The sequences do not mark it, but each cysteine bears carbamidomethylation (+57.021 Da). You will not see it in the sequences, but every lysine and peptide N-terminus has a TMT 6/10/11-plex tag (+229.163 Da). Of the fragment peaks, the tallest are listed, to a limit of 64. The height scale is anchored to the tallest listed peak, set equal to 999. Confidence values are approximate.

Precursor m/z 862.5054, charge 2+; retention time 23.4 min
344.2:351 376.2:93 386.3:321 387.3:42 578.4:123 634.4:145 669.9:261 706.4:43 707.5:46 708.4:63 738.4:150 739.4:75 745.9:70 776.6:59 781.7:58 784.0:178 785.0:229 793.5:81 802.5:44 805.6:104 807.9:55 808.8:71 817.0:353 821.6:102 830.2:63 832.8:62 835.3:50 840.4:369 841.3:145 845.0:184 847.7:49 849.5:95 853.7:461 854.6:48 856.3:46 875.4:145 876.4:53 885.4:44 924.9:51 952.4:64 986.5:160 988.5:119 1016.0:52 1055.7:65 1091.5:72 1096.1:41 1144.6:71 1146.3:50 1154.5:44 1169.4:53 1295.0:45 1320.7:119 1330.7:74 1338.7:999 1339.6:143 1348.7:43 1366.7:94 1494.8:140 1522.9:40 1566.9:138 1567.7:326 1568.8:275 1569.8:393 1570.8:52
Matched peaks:
- y1 +K, 376.2
- y3 +TT, 578.4
- y4 +C, 738.4
- y5 +H, 875.4
- y6 +L, 988.5
- y8 +GV, 1144.6
- y10 +PP, 1338.7
- y10²⁺, 669.9
- b1 +R, 386.3
- b6, 849.5
- b7 +H, 986.5
- b10 +CTT, 1348.7
- y10-H2O, 1320.7
- b10-H2O, 1330.7
- a5, 708.4
- a6, 821.6
- p-H2O²⁺, 853.7
- b1+i, 387.3
- y4+i, 739.4
- y5+i, 876.4
- y10+i, 1339.6
Candidate sequences:
1. RPPGVLHCTTK (confident)
Elemental formula: C70[13C]8H132N20[15N]2O19S; Monoisotopic mass: 1722.9969 Da; Error: -0.4 ppm; Share of listed intensity explained: 43%; Bonds covered: 7 of 10; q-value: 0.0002

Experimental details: In terms of species, the sample is from Homo sapiens. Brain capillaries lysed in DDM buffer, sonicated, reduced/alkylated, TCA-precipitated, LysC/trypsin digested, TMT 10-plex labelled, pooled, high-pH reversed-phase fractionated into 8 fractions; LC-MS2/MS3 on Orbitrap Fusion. Digestion of the proteins employed trypsin. Recorded with CID fragmentation (instrument: Orbitrap Fusion). Fragments were measured at unit resolution, so match them within 0.5 m/z.